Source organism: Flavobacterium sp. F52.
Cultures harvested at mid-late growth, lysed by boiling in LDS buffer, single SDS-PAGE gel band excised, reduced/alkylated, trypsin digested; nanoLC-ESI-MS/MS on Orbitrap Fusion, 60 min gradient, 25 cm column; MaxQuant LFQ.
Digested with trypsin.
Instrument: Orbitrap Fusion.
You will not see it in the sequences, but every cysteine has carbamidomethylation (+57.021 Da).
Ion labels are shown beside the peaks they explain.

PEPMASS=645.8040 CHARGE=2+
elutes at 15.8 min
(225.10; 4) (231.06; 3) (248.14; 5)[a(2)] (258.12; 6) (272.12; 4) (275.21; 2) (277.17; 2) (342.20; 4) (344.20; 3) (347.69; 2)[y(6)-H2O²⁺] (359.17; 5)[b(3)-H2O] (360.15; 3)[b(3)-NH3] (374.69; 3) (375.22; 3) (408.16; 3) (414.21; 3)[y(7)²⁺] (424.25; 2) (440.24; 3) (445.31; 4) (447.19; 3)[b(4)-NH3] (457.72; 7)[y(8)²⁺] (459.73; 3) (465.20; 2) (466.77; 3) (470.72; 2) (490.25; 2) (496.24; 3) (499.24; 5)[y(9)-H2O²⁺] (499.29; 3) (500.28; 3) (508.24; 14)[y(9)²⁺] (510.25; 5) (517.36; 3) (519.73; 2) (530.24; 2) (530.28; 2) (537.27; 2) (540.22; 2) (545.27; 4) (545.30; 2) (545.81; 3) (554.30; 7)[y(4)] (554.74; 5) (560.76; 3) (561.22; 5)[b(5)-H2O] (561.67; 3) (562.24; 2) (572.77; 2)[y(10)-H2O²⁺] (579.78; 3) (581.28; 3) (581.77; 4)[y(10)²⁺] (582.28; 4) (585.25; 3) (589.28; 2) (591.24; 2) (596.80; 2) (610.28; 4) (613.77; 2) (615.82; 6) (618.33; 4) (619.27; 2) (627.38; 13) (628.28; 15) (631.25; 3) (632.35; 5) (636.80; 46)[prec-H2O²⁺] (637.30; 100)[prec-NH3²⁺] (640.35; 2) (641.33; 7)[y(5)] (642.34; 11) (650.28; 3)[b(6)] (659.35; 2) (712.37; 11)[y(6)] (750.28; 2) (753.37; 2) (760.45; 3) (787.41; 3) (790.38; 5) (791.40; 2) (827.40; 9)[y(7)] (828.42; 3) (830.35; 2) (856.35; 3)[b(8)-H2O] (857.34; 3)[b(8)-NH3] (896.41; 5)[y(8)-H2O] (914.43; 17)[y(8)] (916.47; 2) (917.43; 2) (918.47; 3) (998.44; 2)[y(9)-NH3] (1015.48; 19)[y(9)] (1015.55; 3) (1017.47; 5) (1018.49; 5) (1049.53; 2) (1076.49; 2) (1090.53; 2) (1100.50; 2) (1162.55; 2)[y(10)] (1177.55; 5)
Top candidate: QFTSDASHELR - 0.99
PTMs: none; Chemical formula: C54H83N17O20; Calculated monoisotopic mass: 1289.6000 Da; Error: -5.1 ppm; Intensity explained: 53%; Cleavages seen: 7 of 10; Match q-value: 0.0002; Order not shown by the fragments: H8-R11